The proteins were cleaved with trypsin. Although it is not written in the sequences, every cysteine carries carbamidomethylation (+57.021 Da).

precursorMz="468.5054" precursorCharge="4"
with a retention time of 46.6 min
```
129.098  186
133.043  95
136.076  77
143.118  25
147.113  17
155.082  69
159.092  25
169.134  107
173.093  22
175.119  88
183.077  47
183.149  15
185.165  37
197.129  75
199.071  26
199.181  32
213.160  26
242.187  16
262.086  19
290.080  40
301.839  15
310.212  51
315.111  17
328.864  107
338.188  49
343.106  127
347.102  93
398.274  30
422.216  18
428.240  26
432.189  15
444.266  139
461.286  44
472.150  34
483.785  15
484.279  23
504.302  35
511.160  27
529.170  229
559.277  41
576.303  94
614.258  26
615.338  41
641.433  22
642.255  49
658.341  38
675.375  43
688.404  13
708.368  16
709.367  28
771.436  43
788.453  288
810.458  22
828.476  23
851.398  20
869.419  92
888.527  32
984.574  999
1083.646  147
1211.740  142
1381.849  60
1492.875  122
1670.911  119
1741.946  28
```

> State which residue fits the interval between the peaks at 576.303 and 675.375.
The gap amounts to 99.072; the matching residue is valine (V) at residue mass 99.068.

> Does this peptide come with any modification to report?
No modification to report.

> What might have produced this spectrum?
EACEGIKVPVLVMGGRR
Probability: 0.99
Competing matches: none close

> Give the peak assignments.
175.119 (y1), 576.303 (y5), 675.375 (y6), 338.188 (y6(2+)), 788.453 (y7), 444.266 (y8(2+)), 984.574 (y9), 328.864 (y9(3+)), 1083.646 (y10), 1211.740 (y11), 1381.849 (y13), 461.286 (y13(3+)), 504.302 (y14(3+)), 1670.911 (y15), 1741.946 (y16), 428.240 (y4-NH3), 559.277 (y5-NH3), 658.341 (y6-NH3), 771.436 (y7-NH3), 484.279 (y9-NH3(2+)), 1492.875 (y14-H2O), 183.077 (b2-H2O), 343.106 (b3-H2O), 472.150 (b4-H2O), 529.170 (b5-H2O), 642.255 (b6-H2O), 869.419 (b8-H2O), 173.093 (a2), 169.134 (int(VP-CO)), 185.165 (int(VL-CO)), 197.129 (int(VP)), 213.160 (int(VL)), 242.187 (int(IK)), 262.086 (int(CE-CO)), 290.080 (int(CE)), 310.212 (int(PVL)), 347.102 (int(CEG)), 398.274 (int(GIKV)), 133.043 (immonium C(cam))

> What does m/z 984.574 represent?
m/z: 984.574 | Ion: y9 | Description: the last 9 residues (PVLVMGGRR), charge 1+